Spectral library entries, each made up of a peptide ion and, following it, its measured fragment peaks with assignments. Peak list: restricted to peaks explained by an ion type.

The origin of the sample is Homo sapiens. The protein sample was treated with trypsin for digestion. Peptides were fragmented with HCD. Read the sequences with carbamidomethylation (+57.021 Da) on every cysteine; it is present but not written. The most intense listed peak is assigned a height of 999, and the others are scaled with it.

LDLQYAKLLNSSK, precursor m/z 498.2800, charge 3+
mz=1023.581 i=104 id=y9
mz=860.516 i=145 id=y8
mz=789.484 i=57 id=y7
mz=661.386 i=118 id=y6
mz=548.305 i=131 id=y5
mz=435.216 i=36 id=y4
mz=357.176 i=33 id=int. DLQ
mz=234.144 i=50 id=y2
mz=229.118 i=199 id=b2
mz=201.124 i=446 id=a2
mz=147.113 i=290 id=y1
mz=136.076 i=371 id=Y immonium
mz=130.086 i=221 id=y1-17
mz=129.102 i=999 id=y1-18
mz=101.071 i=98 id=Q immonium
ID confidence: fairly high, 90%